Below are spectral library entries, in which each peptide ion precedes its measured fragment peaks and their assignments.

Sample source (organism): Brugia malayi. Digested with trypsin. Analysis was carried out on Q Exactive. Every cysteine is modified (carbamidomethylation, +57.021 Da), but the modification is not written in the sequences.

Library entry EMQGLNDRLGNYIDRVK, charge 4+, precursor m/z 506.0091
101.07(287) imm(Q)
102.06(106) a1
104.05(187) imm(M)
110.07(149)
112.09(144) imm(R-NH3)
113.07(33)
115.09(63)
119.05(47)
120.08(37)
122.06(71)
129.10(68) y1-H2O
130.09(99) y1-NH3
136.08(620) imm(Y)
139.09(41)
140.08(69)
141.07(58)
143.12(312)
147.11(101) y1
157.11(49)
166.05(41)
167.08(999)
168.08(50)
169.06(37)
171.11(74)
175.12(62)
183.08(74)
185.09(239)
195.08(50)
200.10(58)
201.64(42) y3^2+
202.08(31)
212.10(40)
215.08(145)
230.08(41)
230.11(41)
233.09(141) a2
243.08(140) b2-H2O
249.16(42)
255.11(139)
260.11(39)
272.13(50)
272.17(36)
274.19(65)
285.15(31) int GLN
290.11(31)
317.18(30)
351.16(31)
368.19(49)
369.15(38)
371.14(75) b3-H2O
385.22(34) int DRL
385.25(33) y3-NH3
386.18(44) int NDR
389.21(58)
397.23(39) y6^2+
402.28(94) y3
419.99(49)
428.16(42) b4-H2O
436.73(31)
451.76(64)
476.59(38)
488.26(40) y12^3+
488.59(94)
494.59(51)
499.30(32) y4-H2O
500.28(54) y4-NH3
502.30(44)
508.30(41)
517.31(289) y4
525.96(61) y13^3+
539.29(85)
544.96(148) y14^3+
545.30(175) y14^3+ isotope
556.28(58)
558.82(53)
575.97(41)
576.30(55)
581.65(230)
581.98(360)
587.65(34) y15^3+
608.84(30) y10-NH3^2+
615.84(53)
617.35(56) y10^2+
630.39(221) y5
635.34(45)
650.29(32)
650.84(57)
659.36(446)
667.31(56)
667.84(39)
670.32(65)
674.87(101) y11^2+
714.87(67)
723.38(95) y12-NH3^2+
731.89(239) y12^2+
737.37(32)
793.45(61) y6
816.94(56) y14^2+
840.42(46)
951.46(90)
P(correct): 99%

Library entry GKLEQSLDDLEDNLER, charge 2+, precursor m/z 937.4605
101.07(77) imm(Q)
101.11(60) imm(K)
102.06(99) imm(E)
112.09(89) imm(R-NH3)
116.07(55)
120.08(132)
125.07(56)
126.05(83)
127.64(51)
129.07(103)
129.10(999)
130.10(56)
134.72(48)
136.08(114)
139.09(62)
141.10(78)
143.08(58)
151.09(56)
158.09(78) y1-NH3
162.11(56)
175.12(458) y1
186.12(650) b2
195.11(69)
197.16(80)
200.14(64)
201.12(91) int SL
215.14(89) int LE-CO
217.35(47)
226.12(54)
230.08(79) int DN
240.10(145)
243.13(193) int LE
264.17(83)
269.12(73)
270.18(72)
281.20(507) b3-H2O
287.13(72) y2-NH3
297.15(101)
299.21(270) b3
304.16(82) y2
341.11(58)
344.14(125) int LDD
345.14(68) int EQS
365.22(58)
371.19(53) int LEQ
389.54(60)
428.25(153) b4
431.18(61) int SLDD
476.34(65)
514.26(83) y4-NH3
531.28(541) y4
572.89(62)
599.98(61)
646.31(263) y5
753.66(59)
756.42(101) b7
775.35(112) y6
871.45(73) b8
888.44(391) y7
913.60(69)
928.45(137) precursor-H2O^2+
1003.47(399) y8
1091.11(61)
1118.49(396) y9
1146.03(72)
1170.11(65)
1228.60(83) b11
1231.57(281) y10
1318.61(550) y11
1343.63(82) b12
1429.63(135) y12-NH3
1446.66(211) y12
1495.03(64)
1575.71(304) y13
1638.63(79)
1674.05(95)
1688.78(161) y14
P(correct): 99%